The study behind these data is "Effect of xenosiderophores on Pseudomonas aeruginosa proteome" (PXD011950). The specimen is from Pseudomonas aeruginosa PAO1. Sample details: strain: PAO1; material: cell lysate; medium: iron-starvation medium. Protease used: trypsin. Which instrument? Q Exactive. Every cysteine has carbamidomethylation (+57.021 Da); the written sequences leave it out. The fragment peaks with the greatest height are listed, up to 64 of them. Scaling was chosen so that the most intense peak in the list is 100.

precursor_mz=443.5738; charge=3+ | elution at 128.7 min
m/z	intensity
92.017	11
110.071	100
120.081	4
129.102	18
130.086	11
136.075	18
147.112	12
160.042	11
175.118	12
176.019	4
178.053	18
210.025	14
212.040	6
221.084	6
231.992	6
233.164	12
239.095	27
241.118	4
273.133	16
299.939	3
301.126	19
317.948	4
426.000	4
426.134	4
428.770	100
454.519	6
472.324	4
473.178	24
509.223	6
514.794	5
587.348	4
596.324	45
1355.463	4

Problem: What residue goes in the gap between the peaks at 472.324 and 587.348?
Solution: Gap of 115.024 observed, consistent with residue mass 115.027 for aspartate (D).

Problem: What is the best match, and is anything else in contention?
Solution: HYGDLRDIIAR
Confidence in the match: 99%

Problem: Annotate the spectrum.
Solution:
110.071	immonium H
136.075	immonium Y
175.118	y1
273.133	a2
301.126	b2
428.770	y7++
472.324	y4
473.178	b4
514.794	y9++
587.348	y5
596.324	y10++

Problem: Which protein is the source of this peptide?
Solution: Cysteine synthase B (PA0399, Q9I6A1), residues 328 to 338.

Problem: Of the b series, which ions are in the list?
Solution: b2 and b4.